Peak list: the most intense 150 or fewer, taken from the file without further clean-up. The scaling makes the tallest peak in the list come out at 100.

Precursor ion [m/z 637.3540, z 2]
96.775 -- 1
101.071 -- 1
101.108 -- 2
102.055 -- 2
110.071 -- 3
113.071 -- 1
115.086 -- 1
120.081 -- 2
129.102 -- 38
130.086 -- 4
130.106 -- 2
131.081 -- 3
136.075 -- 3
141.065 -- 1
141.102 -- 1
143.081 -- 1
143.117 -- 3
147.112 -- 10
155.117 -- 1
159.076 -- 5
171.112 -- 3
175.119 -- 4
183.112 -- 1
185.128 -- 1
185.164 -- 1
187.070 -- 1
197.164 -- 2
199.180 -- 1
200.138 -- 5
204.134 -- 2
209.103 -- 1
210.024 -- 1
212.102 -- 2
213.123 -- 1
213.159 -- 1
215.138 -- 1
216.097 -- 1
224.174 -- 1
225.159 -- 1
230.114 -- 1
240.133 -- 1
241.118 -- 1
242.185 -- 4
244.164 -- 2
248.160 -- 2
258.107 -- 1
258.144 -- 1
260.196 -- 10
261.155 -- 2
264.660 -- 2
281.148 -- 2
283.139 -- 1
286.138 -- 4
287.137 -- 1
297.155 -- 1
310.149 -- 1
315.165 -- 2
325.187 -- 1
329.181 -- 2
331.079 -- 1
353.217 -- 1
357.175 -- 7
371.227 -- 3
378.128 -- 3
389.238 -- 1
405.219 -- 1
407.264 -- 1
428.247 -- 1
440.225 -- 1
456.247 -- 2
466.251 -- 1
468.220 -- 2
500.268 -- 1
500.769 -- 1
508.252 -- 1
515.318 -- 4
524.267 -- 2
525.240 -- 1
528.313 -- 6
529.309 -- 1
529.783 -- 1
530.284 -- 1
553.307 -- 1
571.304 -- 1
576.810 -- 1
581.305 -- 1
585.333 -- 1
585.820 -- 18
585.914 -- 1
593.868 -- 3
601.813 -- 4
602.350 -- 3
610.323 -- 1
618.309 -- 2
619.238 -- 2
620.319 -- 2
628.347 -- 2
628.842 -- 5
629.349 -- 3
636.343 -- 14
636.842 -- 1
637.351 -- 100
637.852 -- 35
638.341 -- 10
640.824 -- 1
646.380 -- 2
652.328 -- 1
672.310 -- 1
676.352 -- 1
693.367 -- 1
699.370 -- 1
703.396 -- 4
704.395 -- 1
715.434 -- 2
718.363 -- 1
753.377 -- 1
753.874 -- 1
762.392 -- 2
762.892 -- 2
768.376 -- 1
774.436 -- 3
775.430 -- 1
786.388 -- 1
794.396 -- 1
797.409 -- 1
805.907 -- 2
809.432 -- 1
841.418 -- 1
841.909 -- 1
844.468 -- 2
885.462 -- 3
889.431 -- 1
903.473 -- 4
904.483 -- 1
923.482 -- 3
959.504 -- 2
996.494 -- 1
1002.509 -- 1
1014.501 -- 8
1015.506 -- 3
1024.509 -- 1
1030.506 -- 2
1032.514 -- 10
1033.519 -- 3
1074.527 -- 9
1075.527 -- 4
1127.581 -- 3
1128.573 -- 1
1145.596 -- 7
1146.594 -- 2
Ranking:
1) KELEAQMLVGR [0.80]
Neutral mass: 1272.693 Da
Assignments:
y1	175.119
y6	703.396
y7	774.436
y8	903.473
y10	1145.596
b2	258.144
b3	371.227
b4	500.268
b5	571.304
b6	699.370
y8-H2O	885.462
y10-H2O	1127.581
b2-H2O	240.133
b2-NH3	241.118
b3-H2O	353.217
b5-H2O	553.307
a1	101.108
precursor-H2O++	628.347
precursor-NH3++	628.842
precursor++	637.351
imm Q	101.071
imm E	102.055
precursor-NH3++ isotope	629.349
precursor++ isotope	637.852
y6 isotope	704.395
y8 isotope	904.483
y10 isotope	1146.594

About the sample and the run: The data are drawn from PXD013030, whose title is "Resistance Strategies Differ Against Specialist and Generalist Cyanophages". The sample: organism: Synechococcus; treatment: cyanophage infection. Cleavage enzyme: trypsin. The spectra come from Q Exactive, and fragmentation was by HCD.